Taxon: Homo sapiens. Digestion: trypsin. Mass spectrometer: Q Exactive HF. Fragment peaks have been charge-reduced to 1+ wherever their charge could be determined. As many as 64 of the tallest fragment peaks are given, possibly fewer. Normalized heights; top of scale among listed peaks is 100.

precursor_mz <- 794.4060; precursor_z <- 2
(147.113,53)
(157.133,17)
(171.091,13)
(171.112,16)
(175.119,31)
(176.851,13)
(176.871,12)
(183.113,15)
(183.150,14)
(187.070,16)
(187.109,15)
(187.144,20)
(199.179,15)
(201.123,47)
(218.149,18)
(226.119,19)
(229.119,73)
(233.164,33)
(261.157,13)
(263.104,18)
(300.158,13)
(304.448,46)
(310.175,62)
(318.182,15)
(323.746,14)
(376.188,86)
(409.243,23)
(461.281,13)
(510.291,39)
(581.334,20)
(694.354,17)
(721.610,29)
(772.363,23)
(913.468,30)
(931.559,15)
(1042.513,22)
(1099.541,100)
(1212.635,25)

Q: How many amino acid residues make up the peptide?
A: The peptide is 14 residues long.

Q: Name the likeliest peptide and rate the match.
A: LDFLGEGQFATVYK (99%)

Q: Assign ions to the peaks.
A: 147.113 is y1, 171.112 is int. LG, 187.070 is int. GE, 201.123 is a2, 229.119 is b2, 233.164 is int. FL-CO, 261.157 is int. FL, 263.104 is int. DF, 310.175 is y2, 318.182 is int. FLG, 376.188 is b3, 409.243 is y3, 510.291 is y4, 581.334 is y5, 913.468 is y8, 1042.513 is y9, 1099.541 is y10, 1212.635 is y11

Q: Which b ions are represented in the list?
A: b2 and b3.

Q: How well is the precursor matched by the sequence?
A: A theoretical m/z of 794.4063 puts the error at -0.4 ppm.

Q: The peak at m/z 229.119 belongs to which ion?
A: m/z 229.119 = b2; the first 2 residues (LD), charge 1+.